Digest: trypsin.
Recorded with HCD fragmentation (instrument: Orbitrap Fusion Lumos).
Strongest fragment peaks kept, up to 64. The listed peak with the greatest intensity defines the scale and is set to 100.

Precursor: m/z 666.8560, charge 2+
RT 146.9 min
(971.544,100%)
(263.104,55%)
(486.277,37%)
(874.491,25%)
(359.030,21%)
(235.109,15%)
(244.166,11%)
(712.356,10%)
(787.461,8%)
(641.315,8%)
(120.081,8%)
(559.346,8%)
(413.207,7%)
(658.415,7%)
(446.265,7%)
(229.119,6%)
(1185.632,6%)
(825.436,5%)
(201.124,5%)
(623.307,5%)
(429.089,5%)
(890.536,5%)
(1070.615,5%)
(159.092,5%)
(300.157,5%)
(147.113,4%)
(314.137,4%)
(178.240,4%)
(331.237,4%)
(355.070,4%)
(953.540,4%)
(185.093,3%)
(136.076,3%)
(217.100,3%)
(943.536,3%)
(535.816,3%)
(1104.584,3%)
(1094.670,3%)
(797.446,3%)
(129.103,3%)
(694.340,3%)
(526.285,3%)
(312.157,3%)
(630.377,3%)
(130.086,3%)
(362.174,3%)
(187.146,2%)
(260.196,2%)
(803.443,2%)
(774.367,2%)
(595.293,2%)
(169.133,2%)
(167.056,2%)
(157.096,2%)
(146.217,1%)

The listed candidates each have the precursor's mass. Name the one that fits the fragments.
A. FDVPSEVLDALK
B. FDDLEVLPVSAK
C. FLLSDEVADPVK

FDVPSEVLDALK, choice A.

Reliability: 99%
Assignments:
  120.081 Imm-F
  129.103 y1-H2O
  130.086 y1-NH3
  147.113 y1
  157.096 internal-PS-CO
  185.093 internal-PS
  201.124 internal-EV-CO
  229.119 internal-EV
  235.109 a2
  260.196 y2
  263.104 b2
  300.157 internal-LDA
  312.157 internal-DVP
  314.137 internal-PSE
  331.237 y3
  362.174 b3
  413.207 internal-VPSE
  446.265 y4
  486.277 y9^2+
  535.816 y10^2+
  559.346 y5
  641.315 internal-PSEVLD
  658.415 y6
  774.367 b7
  787.461 y7
  874.491 y8
  953.540 y9-H2O
  971.544 y9
  1070.615 y10
  1185.632 y11